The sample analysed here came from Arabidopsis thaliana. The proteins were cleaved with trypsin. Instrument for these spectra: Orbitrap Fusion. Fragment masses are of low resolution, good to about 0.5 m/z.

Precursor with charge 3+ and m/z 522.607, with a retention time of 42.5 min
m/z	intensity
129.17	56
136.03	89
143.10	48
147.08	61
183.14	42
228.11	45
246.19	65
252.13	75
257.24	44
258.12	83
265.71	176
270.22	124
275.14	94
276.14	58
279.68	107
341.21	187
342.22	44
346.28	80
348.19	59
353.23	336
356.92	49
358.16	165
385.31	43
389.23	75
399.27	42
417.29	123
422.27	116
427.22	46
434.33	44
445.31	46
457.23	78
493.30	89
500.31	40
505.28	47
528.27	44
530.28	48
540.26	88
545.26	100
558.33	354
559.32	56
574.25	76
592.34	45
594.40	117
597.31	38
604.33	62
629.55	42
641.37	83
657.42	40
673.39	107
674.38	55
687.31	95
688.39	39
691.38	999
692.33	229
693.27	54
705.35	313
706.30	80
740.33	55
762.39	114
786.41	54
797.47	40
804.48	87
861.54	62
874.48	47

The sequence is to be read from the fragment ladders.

The precursor appears at m/z 522.607 with charge 3+; its neutral mass is 1564.799 Da.

y series, C-terminal end first, starting from the mass of water plus a proton (19.018):
y1 147.08: +128.06 = K/Q
y2 275.14: +128.06 = K/Q
y3 422.27: +147.13 = F
y4 493.30: +71.03 = A
y5 594.40: +101.10 = T
y6 691.38: +96.98 = P
y7 762.39: +71.01 = A
y8 861.54: +99.15 = V
Step from the last y ion to MH+: 704.27 = a stretch that the mass alone does not identify

Reading from the N-terminal end, the b series starts at a proton (1.007):
b 348.19: +347.18 = a stretch that the mass alone does not identify
b 445.31: +97.12 = P
b 558.33: +113.02 = L/I
b 705.35: +147.02 = perhaps F, or M(+15.99)
b 804.48: +99.13 = V

From these steps alone: [347.18 Da]PL[147.02 Da]VAPTAF(K/Q)(K/Q). Leu and Ile weigh the same, so both are written L.

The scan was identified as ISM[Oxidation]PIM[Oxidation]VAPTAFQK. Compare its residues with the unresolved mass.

ISM[Oxidation] weighs 347.151, for the gap of 347.18.
M[Oxidation] weighs 147.035, for the gap of 147.02.
The peptide's calculated mass is 1564.799 Da.

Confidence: secure
Peaks accounted for: 691.38 = y_6, 558.33 = b_5, 353.23 = b_6 2+, 705.35 = b_6, 692.33 = y_6 13C, 417.29 = a_4, 594.40 = y_5, 422.27 = y_3, 762.39 = y_7, 279.68 = b_5 2+, 673.39 = y_6-H2O, 687.31 = b_6-H2O, 275.14 = y_2, 493.30 = y_4, 540.26 = b_5-H2O, 804.48 = b_7, 258.12 = y_2-NH3, 706.30 = b_6 13C, 861.54 = y_8, 147.08 = y_1, 348.19 = b_3, 129.17 = y_1-H2O, 559.32 = b_5 13C, 786.41 = b_7-H2O, 427.22 = b_4-H2O, 445.31 = b_4, 183.14 = b_2-H2O, 688.39 = b_6-H2O 13C